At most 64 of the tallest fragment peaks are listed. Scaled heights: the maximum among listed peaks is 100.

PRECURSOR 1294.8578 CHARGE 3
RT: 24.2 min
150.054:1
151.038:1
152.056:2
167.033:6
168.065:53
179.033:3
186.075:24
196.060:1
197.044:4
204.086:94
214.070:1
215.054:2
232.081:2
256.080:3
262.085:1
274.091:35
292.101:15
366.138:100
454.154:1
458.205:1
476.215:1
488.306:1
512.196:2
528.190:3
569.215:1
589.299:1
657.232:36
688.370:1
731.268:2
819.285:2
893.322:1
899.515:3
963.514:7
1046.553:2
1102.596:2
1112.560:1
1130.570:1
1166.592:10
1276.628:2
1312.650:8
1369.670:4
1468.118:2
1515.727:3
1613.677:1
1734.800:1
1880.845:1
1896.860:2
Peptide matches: {"N[+2919.0419]M[+15.9949]TLLVEK": 0.90}
Chemical formula: C153H256N18O94S
Calculated mass: 3881.5526 Da
Precursor error: -0.3 ppm
Matched intensity: 89%
Bonds covered: 4 of 7
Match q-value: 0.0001
Measured neutral mass: 3881.552 Da
Peaks accounted for:
150.054:1 unassigned
151.038:1 unassigned
152.056:2 unassigned
167.033:6 unassigned
168.065:53 HexNAc-2H2O
179.033:3 unassigned
186.075:24 HexNAc-H2O
196.060:1 unassigned
197.044:4 unassigned
204.086:94 HexNAc
214.070:1 unassigned
215.054:2 unassigned
232.081:2 unassigned
256.080:3 unassigned
262.085:1 b2
274.091:35 NeuAc-H2O
292.101:15 NeuAc
366.138:100 HexHexNAc
454.154:1 unassigned
458.205:1 b4-H2O
476.215:1 b4
488.306:1 y4
512.196:2 HexHexNAcFuc
528.190:3 Hex2HexNAc
569.215:1 unassigned
589.299:1 b5
657.232:36 HexHexNAcNeuAc
688.370:1 b6
731.268:2 unassigned
819.285:2 unassigned
893.322:1 unassigned
899.515:3 unassigned
963.514:7 Y0
1046.553:2 unassigned
1102.596:2 unassigned
1112.560:1 unassigned
1130.570:1 unassigned
1166.592:10 Y1
1276.628:2 unassigned
1312.650:8 Y1+Fuc
1369.670:4 Y2
1468.118:2 unassigned
1515.727:3 Y2+Fuc
1613.677:1 unassigned
1734.800:1 unassigned
1880.845:1 unassigned
1896.860:2 unassigned

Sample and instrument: The peptides come from proteins digested with trypsin. Ions fragmented via HCD.